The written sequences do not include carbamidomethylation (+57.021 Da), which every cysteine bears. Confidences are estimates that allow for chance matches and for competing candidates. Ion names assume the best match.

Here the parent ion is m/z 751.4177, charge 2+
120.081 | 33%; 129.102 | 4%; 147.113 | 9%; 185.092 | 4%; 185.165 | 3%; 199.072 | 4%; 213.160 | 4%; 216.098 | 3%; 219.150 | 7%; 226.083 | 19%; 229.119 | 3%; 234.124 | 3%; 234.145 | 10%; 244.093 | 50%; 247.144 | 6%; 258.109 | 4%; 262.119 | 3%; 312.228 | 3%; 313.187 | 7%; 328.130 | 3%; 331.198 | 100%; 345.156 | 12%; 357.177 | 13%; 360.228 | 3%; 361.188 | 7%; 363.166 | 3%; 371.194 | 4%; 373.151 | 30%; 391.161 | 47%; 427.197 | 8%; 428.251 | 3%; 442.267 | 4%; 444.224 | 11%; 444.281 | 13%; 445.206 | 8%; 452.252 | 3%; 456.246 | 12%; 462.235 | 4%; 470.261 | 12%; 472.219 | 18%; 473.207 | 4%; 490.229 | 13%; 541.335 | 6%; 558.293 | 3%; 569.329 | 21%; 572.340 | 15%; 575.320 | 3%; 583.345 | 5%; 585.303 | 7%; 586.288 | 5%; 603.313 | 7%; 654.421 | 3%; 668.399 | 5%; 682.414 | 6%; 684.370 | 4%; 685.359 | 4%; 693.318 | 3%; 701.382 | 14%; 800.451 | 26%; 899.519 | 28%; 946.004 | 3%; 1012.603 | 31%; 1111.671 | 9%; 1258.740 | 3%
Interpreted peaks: y1 +K = 147.113 | y2 +S = 234.145 | y3 +P = 331.198 | y4 +I = 444.281 | y6 +GA = 572.340 | y7 +E = 701.382 | y8 +V = 800.451 | y9 +V = 899.519 | y10 +L = 1012.603 | y11 +V = 1111.671 | y12 +F = 1258.740 | b2 +EN = 244.093 | b3 +F = 391.161 | b4 +V = 490.229 | b5 +L = 603.313 | y1-H2O = 129.102 | y3-H2O = 313.187 | b2-H2O = 226.083 | b3-H2O = 373.151 | b4-H2O = 472.219 | b4-NH3 = 473.207 | b5-H2O = 585.303 | b5-NH3 = 586.288 | b6-H2O = 684.370 | b6-NH3 = 685.359 | a2 = 216.098 | a3 = 363.166 | a4 = 462.235 | a5 = 575.320 | internal-PS = 185.092 | internal-VL-CO = 185.165 | internal-VL = 213.160 | internal-FV-CO = 219.150 | internal-VE = 229.119 | internal-NF-CO = 234.124 | internal-FV = 247.144 | internal-EGA = 258.109 | internal-NF = 262.119 | internal-VLV = 312.228 | internal-VEGA = 357.177 | internal-FVL = 360.228 | internal-NFV = 361.188 | internal-EGAI = 371.194 | imm(F) = 120.081
Call: ENFVLVVEGAIPSK (99%)
Modified residues: none; Theoretical neutral mass: 1500.8188 Da; Backbone bonds with an ion: 11 of 13; Protein: Hydrogenase small subunit (GQ588_03005, A0A857DG49); Location: 108-121; Species: Dehalobacter restrictus; Order not shown by the fragments: E1-N2, G9-A10

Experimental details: Taxon: Dehalobacter restrictus. The enzyme used for digestion was trypsin. Measured on Orbitrap Exploris 480 (HCD).